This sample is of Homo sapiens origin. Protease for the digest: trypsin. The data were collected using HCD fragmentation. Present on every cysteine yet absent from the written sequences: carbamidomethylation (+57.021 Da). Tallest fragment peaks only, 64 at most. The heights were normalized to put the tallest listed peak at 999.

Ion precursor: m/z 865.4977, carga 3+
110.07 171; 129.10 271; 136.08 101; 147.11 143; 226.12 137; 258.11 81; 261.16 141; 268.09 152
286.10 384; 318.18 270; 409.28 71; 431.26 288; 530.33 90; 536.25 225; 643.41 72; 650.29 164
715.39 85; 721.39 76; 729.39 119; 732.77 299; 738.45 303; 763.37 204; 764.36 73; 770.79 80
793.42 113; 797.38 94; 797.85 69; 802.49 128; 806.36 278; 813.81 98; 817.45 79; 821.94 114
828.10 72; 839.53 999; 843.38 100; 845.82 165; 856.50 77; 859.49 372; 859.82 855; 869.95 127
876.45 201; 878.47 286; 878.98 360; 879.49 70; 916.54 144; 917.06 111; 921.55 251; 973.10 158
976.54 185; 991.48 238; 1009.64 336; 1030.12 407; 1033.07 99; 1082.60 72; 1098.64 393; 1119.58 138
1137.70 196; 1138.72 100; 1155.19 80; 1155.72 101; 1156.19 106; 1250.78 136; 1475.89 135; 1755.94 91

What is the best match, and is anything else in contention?
(ac)-NELHNLLDKPQLQGIPVLVLGNK
Estimated probability: 0.99
Other possibilities: n/a

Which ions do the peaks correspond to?
imm H (110.07), y1-H2O (129.10), y1 (147.11), int. PQ (226.12), a2 (258.11), y2 (261.16), b2-H2O (268.09), b2 (286.10), y3 (318.18), int. PVLV (409.28), y4 (431.26), y5 (530.33), b4 (536.25), y6 (643.41), b5 (650.29), b12^2 (729.39), y20^3 (732.77), y14^2 (738.45), b6 (763.37), b13^2 (793.42), y15^2 (802.49), b14^2 (821.94), y8 (839.53), prec-H2O^3 (859.49), prec-NH3^3 (859.82), b15-NH3^2 (869.95), b7 (876.45), b15^2 (878.47), b15^2 iso1 (878.98), y18^2 (973.10), b17^2 (976.54), b8 (991.48), y10 (1009.64), y19^2 (1030.12), b18^2 (1033.07), b19^2 (1082.60), y20^2 (1098.64), b9 (1119.58), y11 (1137.70), y21^2 (1155.19), y12 (1250.78), y14 (1475.89), b15 (1755.94)